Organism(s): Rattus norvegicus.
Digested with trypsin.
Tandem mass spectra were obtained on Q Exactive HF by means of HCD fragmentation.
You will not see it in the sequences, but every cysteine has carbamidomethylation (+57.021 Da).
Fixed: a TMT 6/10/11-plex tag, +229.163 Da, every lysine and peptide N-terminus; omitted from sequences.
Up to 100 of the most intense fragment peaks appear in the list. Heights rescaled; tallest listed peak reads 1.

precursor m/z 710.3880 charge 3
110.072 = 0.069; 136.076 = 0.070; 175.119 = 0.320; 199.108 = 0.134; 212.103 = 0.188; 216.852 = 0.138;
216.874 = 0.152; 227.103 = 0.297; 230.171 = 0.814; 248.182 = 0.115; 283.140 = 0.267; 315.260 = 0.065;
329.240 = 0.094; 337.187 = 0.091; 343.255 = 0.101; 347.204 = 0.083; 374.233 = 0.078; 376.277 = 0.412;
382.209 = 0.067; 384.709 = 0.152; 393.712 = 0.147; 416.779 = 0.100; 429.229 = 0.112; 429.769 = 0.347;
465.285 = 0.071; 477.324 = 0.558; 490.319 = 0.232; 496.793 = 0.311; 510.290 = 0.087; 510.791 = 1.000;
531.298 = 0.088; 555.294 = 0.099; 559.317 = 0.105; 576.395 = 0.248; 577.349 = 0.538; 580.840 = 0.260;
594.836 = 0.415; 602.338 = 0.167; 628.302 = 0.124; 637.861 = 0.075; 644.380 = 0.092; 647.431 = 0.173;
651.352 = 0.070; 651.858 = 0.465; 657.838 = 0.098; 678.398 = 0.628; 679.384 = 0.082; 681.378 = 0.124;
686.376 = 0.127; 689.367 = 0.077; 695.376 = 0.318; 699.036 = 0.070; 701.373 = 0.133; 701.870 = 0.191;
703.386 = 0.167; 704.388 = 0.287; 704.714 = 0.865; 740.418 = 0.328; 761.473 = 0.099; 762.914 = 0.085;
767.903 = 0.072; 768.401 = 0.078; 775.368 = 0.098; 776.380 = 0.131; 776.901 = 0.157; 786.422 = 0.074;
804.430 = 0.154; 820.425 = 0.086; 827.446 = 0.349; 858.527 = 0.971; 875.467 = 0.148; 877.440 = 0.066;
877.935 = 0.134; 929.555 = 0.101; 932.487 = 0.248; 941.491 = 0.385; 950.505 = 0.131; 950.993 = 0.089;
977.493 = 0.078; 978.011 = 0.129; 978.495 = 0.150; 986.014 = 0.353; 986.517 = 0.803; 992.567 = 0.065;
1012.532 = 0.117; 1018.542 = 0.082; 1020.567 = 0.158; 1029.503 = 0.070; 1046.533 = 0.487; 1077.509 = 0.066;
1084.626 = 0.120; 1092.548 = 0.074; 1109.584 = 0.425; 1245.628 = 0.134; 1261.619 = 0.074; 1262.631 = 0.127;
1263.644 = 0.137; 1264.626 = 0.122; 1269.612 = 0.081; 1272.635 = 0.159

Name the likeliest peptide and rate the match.
CKLCPANSYSNK [near certain, 99%]

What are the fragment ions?
136.076,immonium Y
230.171,cleaved tag
283.140,PAN internal
374.233,b2^2+
376.277,y1
490.319,y2
510.791,b4^2+
555.294,y8^2+
559.317,b5^2+
577.349,y3
594.836,b6^2+
651.858,b7^2+
686.376,b8-H2O^2+
695.376,b8^2+
704.388,prec-H2O^3+
704.714,prec-NH3^3+
740.418,y4
767.903,b9-H2O^2+
768.401,b9-NH3^2+
776.901,b9^2+
820.425,b10^2+
827.446,y5
877.440,b11^2+
877.935,b11^2+ M+1
941.491,y6
1012.532,y7
1020.567,b4
1092.548,y8-NH3
1109.584,y8
1269.612,y9

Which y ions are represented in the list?
y1, y2, y3, y4, y5, y6, y7, y8 and y9.